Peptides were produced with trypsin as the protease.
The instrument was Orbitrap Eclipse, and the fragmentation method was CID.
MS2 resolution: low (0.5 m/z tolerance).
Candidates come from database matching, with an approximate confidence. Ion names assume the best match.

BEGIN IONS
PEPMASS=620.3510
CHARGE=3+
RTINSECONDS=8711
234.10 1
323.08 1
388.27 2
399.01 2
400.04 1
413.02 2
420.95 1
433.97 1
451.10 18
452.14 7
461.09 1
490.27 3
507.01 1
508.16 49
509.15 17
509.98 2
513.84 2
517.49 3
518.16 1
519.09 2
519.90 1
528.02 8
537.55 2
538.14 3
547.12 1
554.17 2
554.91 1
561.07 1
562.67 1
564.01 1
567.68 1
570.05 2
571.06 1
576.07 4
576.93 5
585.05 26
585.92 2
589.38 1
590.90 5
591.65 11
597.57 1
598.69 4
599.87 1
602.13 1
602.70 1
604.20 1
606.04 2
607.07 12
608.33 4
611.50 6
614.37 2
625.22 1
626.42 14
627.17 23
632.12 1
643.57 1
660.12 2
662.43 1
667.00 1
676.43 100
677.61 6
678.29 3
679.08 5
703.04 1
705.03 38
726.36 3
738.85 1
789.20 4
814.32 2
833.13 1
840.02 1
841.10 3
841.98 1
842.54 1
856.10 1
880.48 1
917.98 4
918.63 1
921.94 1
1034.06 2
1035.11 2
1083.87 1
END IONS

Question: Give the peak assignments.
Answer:
451.10: y1
452.14: y1 isotope
490.27: y2-H2O
508.16: y2
509.15: y2 isotope
585.05: y8++
591.65: b7++
676.43: b9++
678.29: y4
705.03: b10++

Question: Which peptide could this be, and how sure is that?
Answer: (+304.21)-EQEETFLIGGK(+304.21)
Confidence: probable